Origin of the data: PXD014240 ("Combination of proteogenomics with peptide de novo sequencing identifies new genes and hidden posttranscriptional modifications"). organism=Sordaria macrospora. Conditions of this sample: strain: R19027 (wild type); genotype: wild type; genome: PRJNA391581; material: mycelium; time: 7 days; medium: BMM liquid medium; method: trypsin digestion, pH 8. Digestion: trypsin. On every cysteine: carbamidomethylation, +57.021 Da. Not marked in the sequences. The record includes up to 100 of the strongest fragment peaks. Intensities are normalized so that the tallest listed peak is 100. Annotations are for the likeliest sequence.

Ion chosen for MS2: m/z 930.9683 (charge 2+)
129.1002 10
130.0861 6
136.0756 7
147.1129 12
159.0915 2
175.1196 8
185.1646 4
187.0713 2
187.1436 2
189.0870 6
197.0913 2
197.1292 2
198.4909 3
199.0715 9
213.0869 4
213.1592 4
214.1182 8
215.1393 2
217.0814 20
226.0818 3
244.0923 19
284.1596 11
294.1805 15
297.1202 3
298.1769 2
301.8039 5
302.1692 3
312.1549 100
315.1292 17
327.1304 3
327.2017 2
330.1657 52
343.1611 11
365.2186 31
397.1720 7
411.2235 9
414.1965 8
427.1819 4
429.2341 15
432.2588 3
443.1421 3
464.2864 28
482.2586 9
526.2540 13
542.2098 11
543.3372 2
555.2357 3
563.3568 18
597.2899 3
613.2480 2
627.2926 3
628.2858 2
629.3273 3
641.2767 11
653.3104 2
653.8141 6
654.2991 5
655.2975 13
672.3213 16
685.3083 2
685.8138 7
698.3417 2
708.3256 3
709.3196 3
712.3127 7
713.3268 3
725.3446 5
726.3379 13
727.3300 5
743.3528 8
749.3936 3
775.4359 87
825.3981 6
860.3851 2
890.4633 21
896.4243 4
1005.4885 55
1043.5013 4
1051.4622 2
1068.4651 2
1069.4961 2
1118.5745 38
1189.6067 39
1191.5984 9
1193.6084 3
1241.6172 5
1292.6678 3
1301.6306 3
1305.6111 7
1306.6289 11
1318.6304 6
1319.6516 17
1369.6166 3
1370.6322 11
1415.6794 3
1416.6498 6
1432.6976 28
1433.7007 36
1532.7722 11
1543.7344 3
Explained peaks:
130.0861: y1-17
147.1129: y1
185.1646: internal IV-28
187.1436: internal TI-28
189.0870: a2
197.1292: internal TI-18
199.0715: b2-18
213.0869: internal DP
213.1592: internal IV
214.1182: internal VN
215.1393: internal TI
217.0814: b2
226.0818: internal NE-18
244.0923: internal NE
294.1805: y2
297.1202: internal NEA-18
302.1692: a3
312.1549: b3-18
315.1292: internal NEA
327.2017: internal IVN
330.1657: b3
343.1611: internal VNE
365.2186: y3
411.2235: b4-18
414.1965: internal VNEA
427.1819: internal DPDV
429.2341: b4
443.1421: internal DDPD
464.2864: y4
482.2586: internal PDVVA
526.2540: b5-17
563.3568: y5
629.3273: internal PDVVAF
655.2975: b6-17
672.3213: b6
725.3446: b7-18
726.3379: b7-17
743.3528: b7
775.4359: y7
890.4633: y8
1005.4885: y9
1118.5745: y10
1189.6067: y11
1301.6306: y12-17
1415.6794: y13-17
1432.6976: y13
1433.7007: y13 iso1
Rank 1: DTIVNEAIDDPDVVAFK, probability 99%
Modifications: none; Elemental formula: C82H129N19O30; Calculated monoisotopic mass: 1859.9153 Da; Error: +3.6 ppm; Backbone bonds with an ion: 13 of 16; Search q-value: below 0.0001; Source protein: Glutamine synthetase (SMACR_07837, A0A8S8ZSJ5); Organism: Sordaria macrospora; Neutral mass: 1859.922 Da; Stretches of unproven order: D1-T2, N5-E6, P11-D12